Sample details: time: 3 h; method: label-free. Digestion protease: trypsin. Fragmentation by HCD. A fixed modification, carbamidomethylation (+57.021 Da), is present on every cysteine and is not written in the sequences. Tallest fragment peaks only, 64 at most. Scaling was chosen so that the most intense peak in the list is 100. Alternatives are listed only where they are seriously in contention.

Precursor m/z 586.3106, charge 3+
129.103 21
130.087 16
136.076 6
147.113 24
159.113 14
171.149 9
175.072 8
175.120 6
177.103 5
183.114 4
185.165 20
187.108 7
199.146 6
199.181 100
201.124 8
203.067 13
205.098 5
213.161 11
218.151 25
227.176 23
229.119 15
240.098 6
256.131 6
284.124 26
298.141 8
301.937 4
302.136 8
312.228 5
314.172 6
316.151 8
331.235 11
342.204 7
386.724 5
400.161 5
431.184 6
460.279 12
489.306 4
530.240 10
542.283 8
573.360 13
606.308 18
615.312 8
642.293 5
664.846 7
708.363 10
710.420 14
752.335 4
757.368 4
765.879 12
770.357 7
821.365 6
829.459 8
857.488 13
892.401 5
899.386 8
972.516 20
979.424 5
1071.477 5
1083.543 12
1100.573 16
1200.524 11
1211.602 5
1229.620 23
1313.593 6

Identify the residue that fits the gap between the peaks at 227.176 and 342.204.
Observed 115.028, residue mass 115.027, matched to aspartate (D).

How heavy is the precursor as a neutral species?
1755.910 Da, which is the difference m/z − 1.00728 multiplied by 3.

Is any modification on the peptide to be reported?
Modifications to report: none.

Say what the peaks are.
[(147.113, "y1"), (218.151, "y2"), (331.235, "y3"), (460.279, "y4"), (573.360, "y5"), (710.420, "y6"), (857.488, "y7"), (972.516, "y8"), (1100.573, "y9"), (1229.620, "y10"), (615.312, "y10 2+"), (664.846, "y11 2+"), (708.363, "y12 2+"), (765.879, "y13 2+"), (227.176, "b2"), (342.204, "b3"), (129.103, "y1-H2O"), (130.087, "y1-NH3"), (201.124, "y2-NH3"), (1083.543, "y9-NH3"), (542.283, "y9-NH3 2+"), (1211.602, "y10-H2O"), (606.308, "y10-H2O 2+"), (757.368, "y13-NH3 2+"), (199.181, "a2"), (159.113, "internal SV-CO"), (175.072, "internal DS-CO"), (187.108, "internal SV"), (203.067, "internal DS"), (229.119, "internal LD"), (284.124, "internal DSV-H2O"), (298.141, "internal LDS-H2O"), (302.136, "internal DSV"), (314.172, "internal EIA"), (316.151, "internal LDS"), (400.161, "internal DFH")]

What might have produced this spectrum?
- LLDSVEQDFHLEIAK, probability 0.99

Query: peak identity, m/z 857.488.
It is y7 at m/z 857.488: the last 7 residues (FHLEIAK), charge 1+.